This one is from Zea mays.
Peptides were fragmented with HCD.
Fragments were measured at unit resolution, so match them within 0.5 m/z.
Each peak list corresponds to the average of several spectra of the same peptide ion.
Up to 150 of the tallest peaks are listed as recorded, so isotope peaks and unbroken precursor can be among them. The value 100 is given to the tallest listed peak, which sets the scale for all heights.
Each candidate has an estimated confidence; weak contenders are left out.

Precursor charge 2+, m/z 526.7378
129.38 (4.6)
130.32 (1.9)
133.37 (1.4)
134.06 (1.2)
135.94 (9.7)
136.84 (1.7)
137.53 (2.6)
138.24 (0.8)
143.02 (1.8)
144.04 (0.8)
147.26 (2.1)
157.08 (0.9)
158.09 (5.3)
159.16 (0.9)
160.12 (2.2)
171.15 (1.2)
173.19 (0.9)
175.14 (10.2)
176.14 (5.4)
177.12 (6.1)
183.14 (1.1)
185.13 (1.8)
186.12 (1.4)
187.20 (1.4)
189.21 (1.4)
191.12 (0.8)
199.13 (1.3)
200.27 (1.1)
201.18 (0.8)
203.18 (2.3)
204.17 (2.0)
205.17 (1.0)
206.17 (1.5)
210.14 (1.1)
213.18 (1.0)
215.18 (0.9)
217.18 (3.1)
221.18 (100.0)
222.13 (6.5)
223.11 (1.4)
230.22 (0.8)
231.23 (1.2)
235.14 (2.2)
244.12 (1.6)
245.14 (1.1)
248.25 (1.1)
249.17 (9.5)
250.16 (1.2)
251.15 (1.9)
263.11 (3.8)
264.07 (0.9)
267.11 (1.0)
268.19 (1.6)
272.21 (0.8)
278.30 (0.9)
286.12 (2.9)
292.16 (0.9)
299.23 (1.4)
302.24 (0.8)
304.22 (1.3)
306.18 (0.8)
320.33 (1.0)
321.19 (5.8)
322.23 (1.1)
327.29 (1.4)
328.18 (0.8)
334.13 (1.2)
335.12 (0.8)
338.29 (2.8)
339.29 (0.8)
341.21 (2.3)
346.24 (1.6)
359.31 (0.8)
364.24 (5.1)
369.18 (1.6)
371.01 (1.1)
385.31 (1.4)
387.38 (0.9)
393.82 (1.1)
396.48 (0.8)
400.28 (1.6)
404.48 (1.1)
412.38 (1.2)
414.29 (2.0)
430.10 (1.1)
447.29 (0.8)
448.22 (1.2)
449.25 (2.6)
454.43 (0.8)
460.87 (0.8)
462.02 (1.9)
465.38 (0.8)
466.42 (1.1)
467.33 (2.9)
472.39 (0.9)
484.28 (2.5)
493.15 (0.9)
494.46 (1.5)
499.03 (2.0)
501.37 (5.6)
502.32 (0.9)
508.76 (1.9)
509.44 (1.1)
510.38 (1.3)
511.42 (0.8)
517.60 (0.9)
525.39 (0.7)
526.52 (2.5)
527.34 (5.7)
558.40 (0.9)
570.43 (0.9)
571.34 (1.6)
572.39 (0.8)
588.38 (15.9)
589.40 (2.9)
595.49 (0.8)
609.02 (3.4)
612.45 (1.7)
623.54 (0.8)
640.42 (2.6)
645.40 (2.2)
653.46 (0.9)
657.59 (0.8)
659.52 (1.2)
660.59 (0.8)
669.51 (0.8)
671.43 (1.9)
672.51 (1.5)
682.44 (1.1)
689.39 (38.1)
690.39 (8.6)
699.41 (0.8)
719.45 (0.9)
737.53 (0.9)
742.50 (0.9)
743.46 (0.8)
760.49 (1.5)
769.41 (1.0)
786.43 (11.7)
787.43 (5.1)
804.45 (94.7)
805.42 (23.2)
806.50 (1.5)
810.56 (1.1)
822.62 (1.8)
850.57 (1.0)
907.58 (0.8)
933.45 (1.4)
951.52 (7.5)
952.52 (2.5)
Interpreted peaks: y1 +R 175.14, y2 +Y 338.29, y3 +Y 501.37, y4 +S 588.38, y5 +T 689.39, y6 +D 804.45, y7 +F 951.52, b2 +TF 249.17, b3 +D 364.24, y1-NH3 158.09, y2-NH3 321.19, y3-NH3 484.28, y6-H2O 786.43, a2 221.18, y3 iso1 502.32, y4 iso1 589.40, y5 iso1 690.39, y6 iso1 805.42, y7 iso1 952.52
Best hit: TFDTSYYR
Confidence in the match: almost certain, 99%
Mods: none
Theoretical neutral mass: 1051.4611 Da